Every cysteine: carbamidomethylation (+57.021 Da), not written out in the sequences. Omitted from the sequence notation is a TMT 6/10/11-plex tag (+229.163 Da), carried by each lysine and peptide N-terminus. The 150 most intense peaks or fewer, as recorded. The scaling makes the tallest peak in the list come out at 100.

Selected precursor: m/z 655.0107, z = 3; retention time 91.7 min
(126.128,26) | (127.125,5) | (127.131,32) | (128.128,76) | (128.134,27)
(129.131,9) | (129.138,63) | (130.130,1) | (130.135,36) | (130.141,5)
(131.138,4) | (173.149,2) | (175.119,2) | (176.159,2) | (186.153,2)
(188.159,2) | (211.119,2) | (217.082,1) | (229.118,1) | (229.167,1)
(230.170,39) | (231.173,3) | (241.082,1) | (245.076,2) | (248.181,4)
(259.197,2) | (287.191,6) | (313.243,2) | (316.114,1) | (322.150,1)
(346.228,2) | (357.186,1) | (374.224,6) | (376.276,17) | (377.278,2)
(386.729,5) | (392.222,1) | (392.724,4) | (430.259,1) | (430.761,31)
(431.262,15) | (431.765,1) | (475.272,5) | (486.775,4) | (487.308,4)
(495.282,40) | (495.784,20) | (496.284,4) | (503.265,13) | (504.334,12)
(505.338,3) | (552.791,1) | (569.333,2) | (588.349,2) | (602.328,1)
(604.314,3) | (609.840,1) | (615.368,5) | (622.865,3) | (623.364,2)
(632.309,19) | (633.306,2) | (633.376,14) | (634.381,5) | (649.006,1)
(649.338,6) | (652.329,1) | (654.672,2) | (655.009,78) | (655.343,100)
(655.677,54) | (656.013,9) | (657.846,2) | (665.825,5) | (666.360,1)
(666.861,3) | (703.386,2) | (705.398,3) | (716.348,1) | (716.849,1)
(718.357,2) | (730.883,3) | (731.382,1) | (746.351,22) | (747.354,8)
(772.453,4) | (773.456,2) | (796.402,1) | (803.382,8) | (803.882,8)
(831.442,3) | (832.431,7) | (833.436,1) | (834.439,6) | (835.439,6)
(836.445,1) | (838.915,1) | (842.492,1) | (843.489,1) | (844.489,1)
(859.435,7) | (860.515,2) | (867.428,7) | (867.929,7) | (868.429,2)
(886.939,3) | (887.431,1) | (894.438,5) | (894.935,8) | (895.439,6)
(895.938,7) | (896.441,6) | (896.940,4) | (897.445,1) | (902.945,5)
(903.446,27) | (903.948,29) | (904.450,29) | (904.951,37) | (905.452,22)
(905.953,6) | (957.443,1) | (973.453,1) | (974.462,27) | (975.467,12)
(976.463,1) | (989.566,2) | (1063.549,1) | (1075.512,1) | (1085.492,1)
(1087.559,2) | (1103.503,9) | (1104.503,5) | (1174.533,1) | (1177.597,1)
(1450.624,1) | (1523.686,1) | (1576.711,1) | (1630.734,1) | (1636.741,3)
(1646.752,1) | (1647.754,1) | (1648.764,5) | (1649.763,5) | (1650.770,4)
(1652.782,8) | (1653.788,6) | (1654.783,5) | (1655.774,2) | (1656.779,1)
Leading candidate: GSEENLDEAREQK
Assignment confidence: near certain
Molecular formula: C75[13C]8H137N21[15N]2O31
Calculated mass: 1962.0060 Da
Precursor mass error: +2.2 ppm
Explained intensity: 73%
Cleavages seen: 12 of 12
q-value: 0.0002
Protein's organism: Homo sapiens
Neutral mass: 1962.010 Da
Fragment assignments: 655.343: precursor+++ iso1, 655.009: precursor+++, 128.128: reporter, 129.138: reporter, 655.677: precursor+++ iso2, 495.282: y6++, 230.170: tag ion, 130.135: reporter, 127.131: reporter, 430.761: y5++, 128.134: reporter, 974.462: b7, 126.128: reporter, 746.351: b5, 495.784: y6++ iso1, 632.309: b4, 376.276: y1, 431.262: y5++ iso1, 633.376: y3, 503.265: b3, 504.334: y2, 975.467: b7 iso1, 1103.503: b8, 656.013: precursor+++ iso3, 129.131: reporter, 747.354: b5 iso1, 859.435: b6, 649.338: precursor-NH3+++, 287.191: b1, 374.224: b2, 1104.503: b8 iso1, 615.368: y3-H2O, 127.125: reporter, 130.141: reporter, 665.825: b10++, 386.729: y4-NH3++, 475.272: a3, 634.381: y3 iso1, 772.453: y4-NH3, 496.284: y6++ iso2, 131.138: reporter, 487.308: y2-NH3, 231.173: tag ion iso1, 831.442: a6, 604.314: a4, 505.338: y2 iso1, 730.883: y10++, 377.278: y1 iso1, 657.846: y9-NH3++, 718.357: a5, 245.076: int(DE), 860.515: y5, 989.566: y6, 346.228: a2, 259.197: a1, 1087.559: y7-NH3, 633.306: b4 iso1, 773.456: y4-NH3 iso1, 357.186: int(EAR), 843.489: y5-NH3, 130.130: reporter, 431.765: y5++ iso2, 838.915: y12++, 552.791: y7++, 731.382: y10++ iso1, 649.006: precursor-H2O+++, 1174.533: b9, 1075.512: a8, 957.443: b7-NH3, 229.118: int(LD), 217.082: int(SE), 976.463: b7 iso2, 844.489: y5-NH3 iso1, 316.114: int(DEA), 666.360: y9++, 1085.492: b8-H2O

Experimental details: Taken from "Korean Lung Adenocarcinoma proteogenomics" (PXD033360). Organism: Homo sapiens. Sample details: material: lung tissue; clinical group: never-smoker lung adenocarcinoma without EGFR or ALK alteration; extract: tryptic peptides, high-pH reversed-phase fraction, global proteome; fraction: 24. Protease: trypsin. Instrument = Q Exactive; fragmentation = HCD.